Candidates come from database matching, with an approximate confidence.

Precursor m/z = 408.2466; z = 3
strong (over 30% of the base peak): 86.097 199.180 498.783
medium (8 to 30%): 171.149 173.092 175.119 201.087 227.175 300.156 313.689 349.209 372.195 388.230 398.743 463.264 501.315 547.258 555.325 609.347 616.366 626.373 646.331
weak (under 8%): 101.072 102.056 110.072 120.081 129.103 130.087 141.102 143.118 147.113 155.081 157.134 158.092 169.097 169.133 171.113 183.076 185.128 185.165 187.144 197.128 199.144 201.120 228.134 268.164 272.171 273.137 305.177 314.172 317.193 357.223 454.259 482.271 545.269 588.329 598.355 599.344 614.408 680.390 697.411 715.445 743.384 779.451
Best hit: ILAEVAPTRPR
Probability correct: 99%
Modified residues: none; Theoretical neutral mass: 1221.7194 Da; Error: -1.1 ppm; Bonds covered: 8 of 10; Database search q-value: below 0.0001; From protein: Molybdopterin molybdenumtransferase (moaA, Q0RC11); Residues: 11-21; Species: Frankia alni; Neutral mass: 1221.718 Da
Annotation:
- y1 +R, 175.119
- y2 +P, 272.171
- y5 +PTR, 626.373
- y5^2+, 313.689
- y6 +A, 697.411
- y6^2+, 349.209
- y7^2+ +V, 398.743
- y8^2+ +E, 463.264
- y9^2+ +A, 498.783
- y10^2+ +L, 555.325
- b2 +IL, 227.175
- y1-NH3, 158.092
- y5-NH3, 609.347
- y5-NH3^2+, 305.177
- y6-NH3, 680.390
- y7-NH3, 779.451
- y8-H2O^2+, 454.259
- a2, 199.180
- int AP-CO, 141.102
- int VA-CO, 143.118
- int LA-CO, 157.134
- int AP, 169.097
- int VA, 171.113
- int AE-CO, 173.092
- int AE-H2O, 183.076
- int LA, 185.128
- int AE, 201.087
- int VAP, 268.164
- int AEV, 300.156
- int LAE, 314.172
- Imm-L/I, 86.097
- Imm-E, 102.056

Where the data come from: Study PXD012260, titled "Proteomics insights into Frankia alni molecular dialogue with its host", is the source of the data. Material from Frankia alni ACN14a was analysed. The sample: strain: ACN14a. Cleaved with trypsin. The instrument was Q Exactive.